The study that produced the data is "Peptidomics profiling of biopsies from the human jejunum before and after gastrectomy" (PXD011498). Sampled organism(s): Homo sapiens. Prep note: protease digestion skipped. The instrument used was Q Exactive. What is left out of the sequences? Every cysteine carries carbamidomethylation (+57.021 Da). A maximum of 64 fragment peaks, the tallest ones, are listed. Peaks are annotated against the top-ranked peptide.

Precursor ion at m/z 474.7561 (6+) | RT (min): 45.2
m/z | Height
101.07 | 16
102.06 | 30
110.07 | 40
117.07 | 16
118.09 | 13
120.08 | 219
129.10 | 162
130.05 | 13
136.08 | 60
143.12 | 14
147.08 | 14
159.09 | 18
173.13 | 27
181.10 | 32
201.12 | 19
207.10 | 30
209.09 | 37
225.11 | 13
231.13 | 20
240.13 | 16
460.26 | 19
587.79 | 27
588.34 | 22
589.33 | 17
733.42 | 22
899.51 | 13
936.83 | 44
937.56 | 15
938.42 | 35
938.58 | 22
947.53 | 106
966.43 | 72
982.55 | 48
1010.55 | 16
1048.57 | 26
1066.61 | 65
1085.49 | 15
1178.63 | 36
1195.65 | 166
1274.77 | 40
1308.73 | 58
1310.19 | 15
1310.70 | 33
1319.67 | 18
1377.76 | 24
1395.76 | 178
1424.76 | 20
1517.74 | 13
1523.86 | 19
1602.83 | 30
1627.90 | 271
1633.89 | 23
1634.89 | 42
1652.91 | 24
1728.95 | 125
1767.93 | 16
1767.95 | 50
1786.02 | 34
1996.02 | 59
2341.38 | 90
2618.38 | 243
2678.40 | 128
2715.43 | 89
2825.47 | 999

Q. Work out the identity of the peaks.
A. 937.56 is y7, 1066.61 is y8 +E, 1195.65 is y9 +E, 1308.73 is y10 +L, 1395.76 is y11 +S, 1523.86 is y12 +K, 1652.91 is y13 +E, 1767.95 is y14 +D, 1996.02 is y16 +PM, 2618.38 is y22, 2715.43 is y23 +P, 2678.40 is b23, 1178.63 is y9-NH3, 589.33 is y9-H2O²⁺, 1377.76 is y11-H2O, 1634.89 is y13-H2O, 209.09 is b2-NH3, 587.79 is b11-NH3²⁺, 1517.74 is b14-H2O, 101.07 is imm. Q, 102.06 is imm. E, 120.08 is imm. F

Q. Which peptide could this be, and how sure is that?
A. QPGSPRKPPMDEKSLEEARKIFRF
How sure: 0.99